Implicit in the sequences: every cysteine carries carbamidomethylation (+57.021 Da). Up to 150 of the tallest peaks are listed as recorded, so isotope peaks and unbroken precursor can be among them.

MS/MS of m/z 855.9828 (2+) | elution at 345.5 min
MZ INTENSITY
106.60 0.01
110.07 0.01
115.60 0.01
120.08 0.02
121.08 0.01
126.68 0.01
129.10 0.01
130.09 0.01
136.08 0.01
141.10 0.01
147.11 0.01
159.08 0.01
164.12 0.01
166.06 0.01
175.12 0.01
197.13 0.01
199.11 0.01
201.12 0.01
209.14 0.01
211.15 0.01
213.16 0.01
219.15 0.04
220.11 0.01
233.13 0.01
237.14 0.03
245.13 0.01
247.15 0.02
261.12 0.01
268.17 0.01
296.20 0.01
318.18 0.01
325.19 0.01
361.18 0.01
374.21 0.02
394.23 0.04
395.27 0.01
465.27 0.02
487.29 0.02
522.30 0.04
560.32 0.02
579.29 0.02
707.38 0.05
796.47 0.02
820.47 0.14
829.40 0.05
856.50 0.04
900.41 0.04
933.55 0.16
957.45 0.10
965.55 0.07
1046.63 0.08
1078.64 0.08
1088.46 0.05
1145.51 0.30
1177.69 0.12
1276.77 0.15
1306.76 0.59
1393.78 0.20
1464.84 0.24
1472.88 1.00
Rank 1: FVASPYLLLFNSLAR
Posterior probability: 99%
Molecular formula: C83H127N19O20
Mass error: +0.3 ppm
Explained intensity: 42%
Bond coverage: 9 of 14
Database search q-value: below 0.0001
Taxon: Toxoplasma gondii
Neutral mass: 1709.951 Da
Residues whose order the peaks leave open: F1-V2, P5-Y6, N11-A14
Matched peaks:
m/z 1306.76: y11
m/z 1464.84: y13
m/z 1393.78: y12
m/z 933.55: y8
m/z 820.47: y7
m/z 1046.63: y9
m/z 707.38: y6
m/z 219.15: a2
m/z 560.32: y5
m/z 120.08: imm. F
m/z 487.29: internal PYLL
m/z 374.21: internal PYL
m/z 247.15: b2
m/z 175.12: y1
m/z 261.12: internal PY
m/z 318.18: b3
m/z 233.13: internal PY-CO
m/z 136.08: imm. Y
m/z 201.12: internal SL
m/z 159.08: internal AS
m/z 121.08: imm. F 13C

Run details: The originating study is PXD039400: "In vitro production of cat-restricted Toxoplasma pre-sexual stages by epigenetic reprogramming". The study covers Homo sapiens and Toxoplasma gondii RH. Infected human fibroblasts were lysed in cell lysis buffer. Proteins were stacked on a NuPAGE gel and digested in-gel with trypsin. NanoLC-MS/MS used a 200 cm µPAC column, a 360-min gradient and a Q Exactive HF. The sample: strain: RH AP2XII-1 mAID / AP2XI-2 mAID; material: infected human foreskin fibroblast cells; genotype: AP2XII-1 and AP2XI-2 conditional double knockdown (auxin-inducible degron); treatment: indole-3-acetic acid (AP2 depletion); time: 48 h; medium: DMEM with 10% fetal bovine serum. Peptides were generated by digestion with trypsin. What were the spectra measured on? Q Exactive HF.